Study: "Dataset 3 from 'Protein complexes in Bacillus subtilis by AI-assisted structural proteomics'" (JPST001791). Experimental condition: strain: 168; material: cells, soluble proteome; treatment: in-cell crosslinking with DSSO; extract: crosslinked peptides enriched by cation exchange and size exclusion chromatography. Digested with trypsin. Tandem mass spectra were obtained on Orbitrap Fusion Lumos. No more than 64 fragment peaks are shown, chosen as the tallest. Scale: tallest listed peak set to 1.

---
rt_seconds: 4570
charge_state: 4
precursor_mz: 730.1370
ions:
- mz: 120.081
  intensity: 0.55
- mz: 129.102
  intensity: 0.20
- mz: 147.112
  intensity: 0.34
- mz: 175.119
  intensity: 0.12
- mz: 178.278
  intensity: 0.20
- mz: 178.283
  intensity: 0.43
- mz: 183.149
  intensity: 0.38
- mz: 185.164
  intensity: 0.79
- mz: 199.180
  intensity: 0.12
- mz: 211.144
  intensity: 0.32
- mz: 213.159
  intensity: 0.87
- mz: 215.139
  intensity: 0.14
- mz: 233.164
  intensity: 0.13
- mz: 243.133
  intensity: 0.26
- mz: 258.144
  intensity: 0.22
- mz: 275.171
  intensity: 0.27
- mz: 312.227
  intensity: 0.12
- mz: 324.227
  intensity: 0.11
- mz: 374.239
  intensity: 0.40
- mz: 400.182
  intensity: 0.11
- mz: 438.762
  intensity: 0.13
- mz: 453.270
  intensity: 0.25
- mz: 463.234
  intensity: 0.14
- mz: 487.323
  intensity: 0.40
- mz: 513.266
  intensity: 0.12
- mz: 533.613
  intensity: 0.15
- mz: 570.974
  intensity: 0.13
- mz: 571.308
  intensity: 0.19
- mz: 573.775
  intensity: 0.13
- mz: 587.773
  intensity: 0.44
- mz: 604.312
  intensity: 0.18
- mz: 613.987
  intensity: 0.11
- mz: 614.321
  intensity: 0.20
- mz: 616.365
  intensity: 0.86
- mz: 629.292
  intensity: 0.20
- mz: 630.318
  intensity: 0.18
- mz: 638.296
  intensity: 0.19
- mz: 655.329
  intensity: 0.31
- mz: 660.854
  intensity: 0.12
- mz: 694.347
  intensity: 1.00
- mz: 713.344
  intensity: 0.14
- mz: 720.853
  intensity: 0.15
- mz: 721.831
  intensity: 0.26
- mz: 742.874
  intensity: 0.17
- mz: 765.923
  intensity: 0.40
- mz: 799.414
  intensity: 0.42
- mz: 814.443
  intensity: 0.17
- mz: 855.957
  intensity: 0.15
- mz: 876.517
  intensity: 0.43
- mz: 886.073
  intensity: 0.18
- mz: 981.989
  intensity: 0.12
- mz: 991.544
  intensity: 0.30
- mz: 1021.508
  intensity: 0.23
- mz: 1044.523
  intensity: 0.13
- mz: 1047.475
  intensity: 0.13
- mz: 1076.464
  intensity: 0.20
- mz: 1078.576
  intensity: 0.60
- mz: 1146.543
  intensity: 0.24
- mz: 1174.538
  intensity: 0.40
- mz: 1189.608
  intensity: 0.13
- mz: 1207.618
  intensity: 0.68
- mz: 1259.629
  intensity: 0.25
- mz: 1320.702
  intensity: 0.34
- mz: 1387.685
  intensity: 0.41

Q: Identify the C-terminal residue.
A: Lysine, K.

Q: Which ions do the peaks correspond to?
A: 147.112 y1 +K, 275.171 y2 +Q, 374.239 y3 +V, 487.323 y4 +I, 616.365 y5 +E, 876.517 y7 +FI, 438.762 y7 2+, 991.544 y8 +D, 1078.576 y9 +S, 1207.618 y10 +E, 604.312 y10 2+, 1320.702 y11 +I, 660.854 y11 2+, 765.923 y13 2+ +PL, 213.159 b2 +VL, 312.227 b3 +V, 1146.543 b11, 573.775 b11 2+, 1259.629 b12 +L, 630.318 b12 2+, 1387.685 b13 +Q, 694.347 b13 2+, 742.874 b14 2+ +P, 799.414 b15 2+ +L, 855.957 b16 2+ +I, 1021.508 b19 2+ +ESD, 129.102 y1-H2O, 258.144 y2-NH3, 1189.608 y10-H2O, 185.164 a2, 183.149 int(PL-CO), 211.144 int(PL), 215.139 int(IE-CO), 243.133 int(IE), 324.227 int(PLI), 400.182 int(NDGL), 453.270 int(PLIE), 655.329 int(PLIESD), 120.081 Imm-F

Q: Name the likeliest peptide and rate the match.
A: VLVSDKMSNDGLQPLIESDFIEIVQK (confidence 99%)

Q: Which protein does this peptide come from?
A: D-3-phosphoglycerate dehydrogenase (serA, P35136), residues 4 to 29.